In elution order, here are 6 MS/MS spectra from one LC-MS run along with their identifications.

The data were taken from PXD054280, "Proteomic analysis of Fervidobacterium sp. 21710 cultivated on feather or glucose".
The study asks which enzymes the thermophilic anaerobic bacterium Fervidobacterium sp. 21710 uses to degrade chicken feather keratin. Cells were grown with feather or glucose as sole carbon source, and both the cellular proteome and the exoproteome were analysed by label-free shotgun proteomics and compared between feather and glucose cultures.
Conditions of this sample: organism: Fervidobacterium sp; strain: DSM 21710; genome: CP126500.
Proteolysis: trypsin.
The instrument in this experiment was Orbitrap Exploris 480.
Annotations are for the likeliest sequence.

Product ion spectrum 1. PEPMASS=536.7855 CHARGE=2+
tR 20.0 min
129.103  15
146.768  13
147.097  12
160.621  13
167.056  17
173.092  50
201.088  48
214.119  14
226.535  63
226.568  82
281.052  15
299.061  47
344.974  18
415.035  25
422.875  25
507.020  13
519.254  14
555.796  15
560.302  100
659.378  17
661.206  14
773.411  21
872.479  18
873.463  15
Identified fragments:
| m/z | ion |
|---|---|
| 560.302 | y5 |
| 659.378 | y6 |
| 773.411 | y7 |
| 872.479 | y8 |
| 201.088 | b2 |
| 129.103 | y1-H2O |
| 173.092 | a2 |
Best candidate: AEVNVPQSTK (strong)
Modified residues: none | Chemical formula: C45H77N13O17 | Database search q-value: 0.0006 | Stretches of unproven order: A1-E2, P6-K10

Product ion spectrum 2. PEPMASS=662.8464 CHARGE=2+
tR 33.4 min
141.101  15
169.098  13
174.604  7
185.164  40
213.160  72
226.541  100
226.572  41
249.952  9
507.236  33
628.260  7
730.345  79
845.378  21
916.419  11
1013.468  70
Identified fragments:
| m/z | ion |
|---|---|
| 730.345 | y6 |
| 845.378 | y7 |
| 916.419 | y8 |
| 1013.468 | y9 |
| 507.236 | y9²⁺ |
| 213.160 | b2 |
| 185.164 | a2 |
| 141.101 | internal PA-CO |
| 169.098 | internal PA |
Best candidate: VIVPADPNQTDR (strong)
Modified residues: none | Chemical formula: C56H93N17O20 | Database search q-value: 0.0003 | Stretches of unproven order: V1-I2, P7-R12

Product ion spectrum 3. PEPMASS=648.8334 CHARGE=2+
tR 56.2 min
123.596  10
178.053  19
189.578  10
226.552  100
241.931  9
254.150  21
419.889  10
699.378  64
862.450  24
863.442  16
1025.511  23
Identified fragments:
| m/z | ion |
|---|---|
| 699.378 | y6 |
| 862.450 | y7 |
| 1025.511 | y8 |
| 254.150 | b3-H2O |
Best candidate: ASLYYPQELGR (strong)
Modified residues: none | Chemical formula: C59H89N15O18 | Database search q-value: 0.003 | Stretches of unproven order: A1-L3, P6-R11

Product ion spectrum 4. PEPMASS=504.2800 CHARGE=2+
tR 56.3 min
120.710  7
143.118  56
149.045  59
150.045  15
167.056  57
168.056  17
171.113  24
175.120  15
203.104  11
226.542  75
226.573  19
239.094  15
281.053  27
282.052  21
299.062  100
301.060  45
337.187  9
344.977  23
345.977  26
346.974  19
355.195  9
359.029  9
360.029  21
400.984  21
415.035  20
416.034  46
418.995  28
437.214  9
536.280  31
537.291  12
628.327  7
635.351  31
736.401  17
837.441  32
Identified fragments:
| m/z | ion |
|---|---|
| 175.120 | y1 |
| 437.214 | y3 |
| 536.280 | y4 |
| 635.351 | y5 |
| 736.401 | y6 |
| 837.441 | y7 |
| 171.113 | b2 |
| 355.195 | b4-H2O |
| 143.118 | a2 |
Best candidate: GITTVVFDR (very strong)
Modified residues: none | Chemical formula: C45H74N12O14 | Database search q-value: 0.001 | Protein match: Large ribosomal subunit protein uL18 (rplR, A0A172T0V5) | Stretches of unproven order: G1-I2, F7-D8

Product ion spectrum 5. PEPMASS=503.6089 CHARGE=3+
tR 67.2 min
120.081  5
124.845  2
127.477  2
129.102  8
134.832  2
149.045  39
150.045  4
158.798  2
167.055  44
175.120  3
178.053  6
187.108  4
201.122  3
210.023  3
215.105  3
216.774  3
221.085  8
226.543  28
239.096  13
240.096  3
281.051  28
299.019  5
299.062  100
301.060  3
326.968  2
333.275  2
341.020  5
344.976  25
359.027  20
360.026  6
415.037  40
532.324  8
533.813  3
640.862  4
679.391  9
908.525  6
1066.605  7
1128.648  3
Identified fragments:
| m/z | ion |
|---|---|
| 175.120 | y1 |
| 532.324 | y4 |
| 679.391 | y5 |
| 908.525 | y7 |
| 1066.605 | y9 |
| 533.813 | y9²⁺ |
| 640.862 | y11²⁺ |
| 201.122 | a2 |
| 120.081 | Imm-F |
Best candidate: LDDVSATKFPIFR (strong)
Modified residues: none | Chemical formula: C70H109N17O20 | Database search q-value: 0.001 | Protein match: Probable glycine dehydrogenase (decarboxylating) subunit 2 (gcvPB, A0A7C4VVU4) | Stretches of unproven order: L1-D2, D3-V4, S5-A6, T7-K8, P10-F12

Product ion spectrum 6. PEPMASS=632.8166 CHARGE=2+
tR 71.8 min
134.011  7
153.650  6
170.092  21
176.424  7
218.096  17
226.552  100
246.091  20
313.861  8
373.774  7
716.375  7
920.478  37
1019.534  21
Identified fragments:
| m/z | ion |
|---|---|
| 716.375 | y6 |
| 920.478 | y8 |
| 1019.534 | y9 |
| 246.091 | b2 |
| 218.096 | a2 |
Best candidate: NMVGFVWQGAR (strong)
Modified residues: none | Chemical formula: C57H85N17O14S | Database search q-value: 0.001 | Stretches of unproven order: N1-M2, G4-F5, V6-R11